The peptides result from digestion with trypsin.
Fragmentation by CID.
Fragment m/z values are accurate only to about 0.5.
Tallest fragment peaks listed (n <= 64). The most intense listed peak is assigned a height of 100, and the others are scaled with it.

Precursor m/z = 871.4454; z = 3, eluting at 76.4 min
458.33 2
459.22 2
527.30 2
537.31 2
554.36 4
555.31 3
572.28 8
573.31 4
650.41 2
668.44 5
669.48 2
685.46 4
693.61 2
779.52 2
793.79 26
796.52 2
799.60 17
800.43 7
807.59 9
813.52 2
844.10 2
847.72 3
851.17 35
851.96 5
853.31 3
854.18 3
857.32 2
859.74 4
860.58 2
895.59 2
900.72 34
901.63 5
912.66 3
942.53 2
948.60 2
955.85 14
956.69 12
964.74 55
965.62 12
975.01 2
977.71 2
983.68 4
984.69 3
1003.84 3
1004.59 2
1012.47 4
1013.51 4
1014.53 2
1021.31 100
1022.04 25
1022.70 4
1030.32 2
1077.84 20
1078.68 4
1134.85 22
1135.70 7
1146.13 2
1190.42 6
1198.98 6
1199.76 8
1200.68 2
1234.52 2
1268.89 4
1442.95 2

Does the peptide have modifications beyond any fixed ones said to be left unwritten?
None to report.

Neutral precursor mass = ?
In daltons, 2611.314, from (m/z − 1.00728) × 3.

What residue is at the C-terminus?
K, lysine.

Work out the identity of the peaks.
459.22 (b4), 554.36 (b5-H2O), 572.28 (b5), 573.31 (b5 M+1), 668.44 (b6-NH3), 669.48 (b6-NH3 M+1), 685.46 (b6), 799.60 (y21+++), 807.59 (y14++), 813.52 (b7), 851.17 (y15++), 900.72 (y16++), 912.66 (b8), 955.85 (y17-H2O++), 964.74 (y17++), 1013.51 (y8), 1014.53 (y8 M+1), 1021.31 (y18++), 1077.84 (y19++), 1134.85 (y20++), 1198.98 (y21++), 1199.76 (y10), 1200.68 (y10 M+1)

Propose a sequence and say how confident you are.
SEQNLLQVSDLSVSVDEMQILHK - 99%

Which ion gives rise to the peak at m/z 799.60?
The peak at m/z 799.60 is assigned to y21+++, which represents the last 21 residues (QNLLQVSDLSVSVDEMQILHK), charge 3+.